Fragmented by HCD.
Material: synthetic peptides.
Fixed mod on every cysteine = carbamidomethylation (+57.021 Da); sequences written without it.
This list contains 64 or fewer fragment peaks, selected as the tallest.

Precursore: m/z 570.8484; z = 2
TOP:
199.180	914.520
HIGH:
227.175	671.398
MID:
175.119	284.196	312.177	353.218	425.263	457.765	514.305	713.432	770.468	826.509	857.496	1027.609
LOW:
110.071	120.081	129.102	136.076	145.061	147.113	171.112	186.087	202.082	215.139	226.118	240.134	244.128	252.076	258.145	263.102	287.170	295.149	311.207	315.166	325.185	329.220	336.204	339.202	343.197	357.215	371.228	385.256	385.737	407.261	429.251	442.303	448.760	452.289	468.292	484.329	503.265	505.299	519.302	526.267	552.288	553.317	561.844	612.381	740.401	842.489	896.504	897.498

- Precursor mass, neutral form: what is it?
  1139.682 Da, where the mass equals 2 times (m/z − 1.00728).

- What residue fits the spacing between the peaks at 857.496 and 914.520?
  A gap of 57.024 fits glycine (G), residue mass 57.021.

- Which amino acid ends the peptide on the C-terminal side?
  The residue is arginine (R).

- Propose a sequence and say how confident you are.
  LLGSVVFIHR (prob. 0.99)

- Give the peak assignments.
  y1 175.12 | y2 312.18 | y3 425.26 | y5 671.40 | y5 2+ 336.20 | y6 770.47 | y6 2+ 385.74 | y7 857.50 | y7 2+ 429.25 | y8 914.52 | y8 2+ 457.77 | y9 1027.61 | y9 2+ 514.31 | b2 227.18 | b3 284.20 | b4 371.23 | y2-NH3 295.15 | y8-H2O 896.50 | y8-NH3 897.50 | y8-H2O 2+ 448.76 | y9-H2O 2+ 505.30 | b4-H2O 353.22 | b5-H2O 452.29 | a2 199.18 | precursor-H2O 2+ 561.84 | GS internal 145.06 | LG internal 171.11 | GSV-H2O internal 226.12 | LGS-H2O internal 240.13 | GSV internal 244.13 | LGS internal 258.15 | GSVV internal 343.20 | LGSV internal 357.22 | H immonium 110.07 | F immonium 120.08

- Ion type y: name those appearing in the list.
  y1, y2, y3, y5, y6, y7, y8 and y9.

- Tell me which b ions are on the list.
  b2, b3 and b4.

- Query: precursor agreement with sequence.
  The theoretical m/z is 570.8480, which gives an error of +0.6 ppm.

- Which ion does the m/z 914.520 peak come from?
  Peak m/z 914.520 -> y8: the last 8 residues (GSVVFIHR), charge 1+.